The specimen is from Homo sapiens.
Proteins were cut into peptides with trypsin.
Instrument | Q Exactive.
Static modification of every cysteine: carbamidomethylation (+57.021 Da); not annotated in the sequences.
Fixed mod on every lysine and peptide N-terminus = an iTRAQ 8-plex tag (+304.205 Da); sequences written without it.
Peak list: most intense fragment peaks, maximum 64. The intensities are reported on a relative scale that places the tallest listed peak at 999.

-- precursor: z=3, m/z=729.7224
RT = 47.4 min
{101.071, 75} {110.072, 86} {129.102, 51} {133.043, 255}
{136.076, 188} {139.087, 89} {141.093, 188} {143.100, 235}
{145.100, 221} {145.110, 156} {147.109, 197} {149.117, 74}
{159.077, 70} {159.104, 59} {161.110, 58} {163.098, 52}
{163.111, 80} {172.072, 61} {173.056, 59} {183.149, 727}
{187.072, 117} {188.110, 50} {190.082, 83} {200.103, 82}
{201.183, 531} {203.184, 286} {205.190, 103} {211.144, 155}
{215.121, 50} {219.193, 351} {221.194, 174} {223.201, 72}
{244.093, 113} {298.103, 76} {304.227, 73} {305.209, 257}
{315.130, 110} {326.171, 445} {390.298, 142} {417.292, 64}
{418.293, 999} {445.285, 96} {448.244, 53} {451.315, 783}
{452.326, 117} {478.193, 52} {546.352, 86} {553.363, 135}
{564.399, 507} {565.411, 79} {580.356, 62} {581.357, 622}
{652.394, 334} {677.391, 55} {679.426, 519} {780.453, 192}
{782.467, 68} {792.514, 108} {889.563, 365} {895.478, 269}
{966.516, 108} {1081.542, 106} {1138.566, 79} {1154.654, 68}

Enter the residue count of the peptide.
Number of residues: 14.

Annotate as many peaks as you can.
y1 +K	451.315
y2 +I	564.399
y3 +D	679.426
y4 +I	792.514
y5 +P	889.563
y5(2+)	445.285
b1 +L	418.293
b2 +Y	581.357
b3 +A	652.394
b4 +Q	780.453
b5 +D	895.478
b6 +A	966.516
b7 +D	1081.542
b8 +G	1138.566
a1	390.298
a2	553.363
internal DA-CO	159.077
internal DG	173.056
internal PI-CO	183.149
internal DA	187.072
internal AQ	200.103
internal PI	211.144
internal QD	244.093
internal AQD	315.130
internal PID	326.171
internal YAQD	478.193
immonium Q	101.071
immonium C(cam)	133.043
immonium Y	136.076
intact tag	305.209

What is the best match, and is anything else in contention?
LYAQDADGCPIDIK
Confidence: firm, 99%